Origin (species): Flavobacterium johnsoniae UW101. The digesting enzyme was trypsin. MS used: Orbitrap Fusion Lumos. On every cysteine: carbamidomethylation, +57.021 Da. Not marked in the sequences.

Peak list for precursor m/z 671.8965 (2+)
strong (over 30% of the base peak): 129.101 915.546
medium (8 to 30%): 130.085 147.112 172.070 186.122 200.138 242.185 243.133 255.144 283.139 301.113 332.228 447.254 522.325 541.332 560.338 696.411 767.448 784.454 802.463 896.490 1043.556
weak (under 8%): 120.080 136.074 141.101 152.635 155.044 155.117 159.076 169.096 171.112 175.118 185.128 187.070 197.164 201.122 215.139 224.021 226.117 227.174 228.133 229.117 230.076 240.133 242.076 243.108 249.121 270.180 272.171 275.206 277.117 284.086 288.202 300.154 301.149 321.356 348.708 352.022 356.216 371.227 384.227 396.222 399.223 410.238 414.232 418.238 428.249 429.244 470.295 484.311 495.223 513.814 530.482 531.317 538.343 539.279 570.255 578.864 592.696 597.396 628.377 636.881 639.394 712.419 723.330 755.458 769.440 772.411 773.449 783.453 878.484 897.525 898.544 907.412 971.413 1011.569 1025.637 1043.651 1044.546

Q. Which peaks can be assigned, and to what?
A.
m/z 147.11: y1
m/z 275.21: y2
m/z 332.23: y3
m/z 447.25: y4
m/z 560.34: y5
m/z 802.46: y7
m/z 915.55: y8
m/z 1043.65: y9
m/z 522.33: y9²⁺
m/z 578.86: y10²⁺
m/z 187.07: b2
m/z 300.15: b3
m/z 428.25: b4
m/z 541.33: b5
m/z 783.45: b7
m/z 1011.57: b9
m/z 129.10: y1-H2O
m/z 130.09: y1-NH3
m/z 429.24: y4-H2O
m/z 784.45: y7-H2O
m/z 1025.64: y9-H2O
m/z 513.81: y9-NH3²⁺
m/z 410.24: b4-H2O
m/z 159.08: a2
m/z 755.46: a7
m/z 301.15: int(DGK)
m/z 356.22: int(IEI)
m/z 371.23: int(KIE)
m/z 399.22: int(IIDG)
m/z 414.23: int(IDGK)
m/z 470.30: int(DIKI)
m/z 484.31: int(IKIE)

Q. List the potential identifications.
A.
- ADIKIEIIDGKK (secure, 99%)

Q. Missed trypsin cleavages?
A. 2 (after K4 and K11).